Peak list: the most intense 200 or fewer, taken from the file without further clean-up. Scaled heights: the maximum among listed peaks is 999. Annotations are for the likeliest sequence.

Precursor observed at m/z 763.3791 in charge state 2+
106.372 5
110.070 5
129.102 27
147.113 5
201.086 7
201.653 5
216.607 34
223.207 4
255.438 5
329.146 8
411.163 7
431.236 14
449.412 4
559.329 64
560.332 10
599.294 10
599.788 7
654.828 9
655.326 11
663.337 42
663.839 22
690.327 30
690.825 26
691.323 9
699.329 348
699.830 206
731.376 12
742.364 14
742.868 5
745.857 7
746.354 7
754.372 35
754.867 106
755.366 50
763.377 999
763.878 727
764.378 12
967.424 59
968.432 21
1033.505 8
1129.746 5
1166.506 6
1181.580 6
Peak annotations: y1 (147.113), y5 (559.329), y7 (731.376), y11 2+ (663.337), b2 (201.086), b3 (329.146), b8 (967.424), b10 (1166.506), b12 2+ (690.327), y1-H2O (129.102), y9-NH3 (1033.505), y11-NH3 2+ (654.828), precursor-H2O 2+ (754.372), precursor-NH3 2+ (754.867), precursor 2+ (763.377), y5 isotope (560.332), y11-NH3 2+ isotope (655.326), y11 2+ isotope (663.839), b12 2+ isotope (690.825), b12 2+ 2nd isotope (691.323), precursor-NH3 2+ isotope (755.366), precursor 2+ isotope (763.878), precursor 2+ 2nd isotope (764.378), b8 isotope (968.432)
Possible peptides:
* AEQFYRGDAQGRK (99%)
PTMs: none; Theoretical neutral mass: 1524.7433 Da; Error: +0.2 ppm; Cleavages seen: 6 of 12; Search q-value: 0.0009; Taxon: Mus musculus; Residues the ladder does not order: A1-E2, F4-R6, G7-D8, A9-Q10, G11-R12

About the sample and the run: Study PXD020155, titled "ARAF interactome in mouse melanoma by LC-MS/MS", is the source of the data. Origin (species): Mus musculus. The enzyme used for digestion was trypsin. Acquisition: HCD on Q Exactive HF-X.